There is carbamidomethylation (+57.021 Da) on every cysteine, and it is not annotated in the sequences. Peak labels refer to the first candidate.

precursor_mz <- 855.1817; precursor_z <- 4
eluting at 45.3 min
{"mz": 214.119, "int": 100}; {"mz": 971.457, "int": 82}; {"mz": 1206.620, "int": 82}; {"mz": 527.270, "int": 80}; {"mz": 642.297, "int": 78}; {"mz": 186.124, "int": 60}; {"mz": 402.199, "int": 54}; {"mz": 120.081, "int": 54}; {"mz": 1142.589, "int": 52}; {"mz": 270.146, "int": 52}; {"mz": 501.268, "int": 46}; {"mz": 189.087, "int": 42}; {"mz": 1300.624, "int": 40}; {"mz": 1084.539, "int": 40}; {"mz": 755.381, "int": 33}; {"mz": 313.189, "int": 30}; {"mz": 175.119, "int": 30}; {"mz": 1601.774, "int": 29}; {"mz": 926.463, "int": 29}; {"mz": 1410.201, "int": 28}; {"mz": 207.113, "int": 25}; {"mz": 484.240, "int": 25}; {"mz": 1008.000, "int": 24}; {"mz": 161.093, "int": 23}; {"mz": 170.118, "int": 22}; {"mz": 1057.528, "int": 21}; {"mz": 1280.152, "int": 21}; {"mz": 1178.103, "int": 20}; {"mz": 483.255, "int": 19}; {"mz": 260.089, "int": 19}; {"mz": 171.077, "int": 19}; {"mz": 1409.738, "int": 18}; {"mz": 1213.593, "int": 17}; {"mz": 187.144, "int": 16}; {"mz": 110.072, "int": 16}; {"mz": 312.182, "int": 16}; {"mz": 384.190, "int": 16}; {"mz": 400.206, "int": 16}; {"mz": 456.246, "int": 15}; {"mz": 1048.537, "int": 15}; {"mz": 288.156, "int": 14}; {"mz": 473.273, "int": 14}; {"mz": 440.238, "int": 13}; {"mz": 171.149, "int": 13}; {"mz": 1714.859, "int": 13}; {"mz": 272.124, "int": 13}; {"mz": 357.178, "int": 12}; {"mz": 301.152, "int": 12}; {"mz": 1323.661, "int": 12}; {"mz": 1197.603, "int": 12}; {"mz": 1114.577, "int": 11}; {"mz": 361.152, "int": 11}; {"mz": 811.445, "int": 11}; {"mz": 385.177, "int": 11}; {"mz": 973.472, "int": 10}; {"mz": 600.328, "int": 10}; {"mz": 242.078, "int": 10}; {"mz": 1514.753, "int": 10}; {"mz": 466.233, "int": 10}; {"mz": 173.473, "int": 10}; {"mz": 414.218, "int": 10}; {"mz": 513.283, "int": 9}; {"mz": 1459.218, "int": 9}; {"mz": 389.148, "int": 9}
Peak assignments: y1 = 175.119, y2 = 312.182, y3 = 440.238, y4 = 527.270, y5 = 642.297, y6 = 755.381, y8 = 971.457, y9 = 1084.539, y10 = 1213.593, y11 = 1300.624, y12 = 1514.753, y13 = 1601.774, y14 = 1714.859, y15++ = 926.463, y16++ = 1008.000, y17++ = 1057.528, y19++ = 1142.589, y20++ = 1178.103, y21++ = 1206.620, y22++ = 1280.152, y23++ = 1323.661, y26++ = 1459.218, b2 = 189.087, b3 = 288.156, b4 = 402.199, b5 = 501.268, b6 = 600.328, y17-H2O++ = 1048.537, y21-H2O++ = 1197.603, b2-H2O = 171.077, b3-H2O = 270.146, b4-H2O = 384.190, b4-NH3 = 385.177, b5-H2O = 483.255, b5-NH3 = 484.240, a2 = 161.093, a5 = 473.273, internal VN-CO = 186.124, internal VN = 214.119, internal GDS-H2O = 242.078, internal GDS = 260.089, internal VGD = 272.124, internal SVN = 301.152, internal VNV = 313.189, internal YHL = 414.218, internal IVYH = 513.283, imm. H = 110.072, imm. F = 120.081
First choice: TSVNVVGDSFGAGIVYHLSK[+86.0368]SELDTIDSQHR - 90%
Modifications: hydroxyisobutyrylation on K20; Formula: C148H233N41O52; Calculated monoisotopic mass: 3416.6848 Da; Precursor mass error: +3.8 ppm; Intensity explained: 86%; Bond coverage: 26 of 30; Precursor neutral mass: 3416.698 Da; Order taken from the database: T1-S2, G7-D8, G13-I14, D24-T25

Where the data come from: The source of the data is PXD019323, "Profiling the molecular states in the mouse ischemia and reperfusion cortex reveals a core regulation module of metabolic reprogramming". Species sampled: Mus musculus. Protease: trypsin. The peptide ions were fragmented by HCD; the mass spectrometer was Q Exactive Plus.